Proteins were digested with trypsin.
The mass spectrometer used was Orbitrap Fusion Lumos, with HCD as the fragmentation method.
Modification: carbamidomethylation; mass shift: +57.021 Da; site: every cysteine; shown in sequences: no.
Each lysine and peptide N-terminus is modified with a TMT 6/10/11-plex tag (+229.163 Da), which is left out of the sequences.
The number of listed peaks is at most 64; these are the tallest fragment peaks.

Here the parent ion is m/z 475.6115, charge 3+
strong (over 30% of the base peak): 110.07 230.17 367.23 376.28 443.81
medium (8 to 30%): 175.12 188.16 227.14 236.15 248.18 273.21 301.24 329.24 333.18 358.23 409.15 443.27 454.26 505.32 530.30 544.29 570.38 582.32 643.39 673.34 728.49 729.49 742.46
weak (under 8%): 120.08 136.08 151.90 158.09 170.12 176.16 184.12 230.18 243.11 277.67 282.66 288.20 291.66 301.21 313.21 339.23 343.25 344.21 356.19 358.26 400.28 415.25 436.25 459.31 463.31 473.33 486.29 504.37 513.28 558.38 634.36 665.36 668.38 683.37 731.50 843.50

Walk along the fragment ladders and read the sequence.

The precursor ion (m/z 475.6115, charge 3+) has a neutral mass of 1423.813 Da.

The y series is read from the C-terminus and starts from water plus a proton (19.018):
y1 175.12: +156.10 = R
y2 288.20: +113.08 = L/I
y4 530.30: +242.10 = a gap that fits N + Q (order open)
y5 643.39: +113.09 = L/I
y6 742.46: +99.07 = V
y7 843.50: +101.04 = T
MH+ minus the last y ion: 581.32 = a gap (residues unknown)

b ladder, starting at 1.007 for a proton, read from the N-terminus:
b1 367.23: +366.22 = H with the terminal +229.16
b2 454.26: +87.03 = S
b3 582.32: +128.06 = Q
b4 683.37: +101.05 = T

So far the sequence reads HSQTVL<gap 242.10>LR, with masses in place of the unread parts. L stands for leucine or isoleucine, which have the same mass.

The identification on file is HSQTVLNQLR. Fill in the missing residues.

NQ weighs 242.102, for the gap of 242.10.
Total: 1423.810 Da calculated, 1423.813 Da from the precursor.

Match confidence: 99%
Fragment matches: y1 (175.12), y2 (288.20), y4 (530.30), y5 (643.39), y6 (742.46), y7 (843.50), y8^2 (486.29), b1 (367.23), b1^2 (184.12), b2 (454.26), b3 (582.32), b3^2 (291.66), b4 (683.37), y1-NH3 (158.09), y4-NH3 (513.28), b2-H2O (436.25), b3-H2O^2 (282.66), b4-H2O (665.36), b4-H2O^2 (333.18), a1 (339.23), internal LNQ (356.19), immonium H (110.07), intact tag (230.17)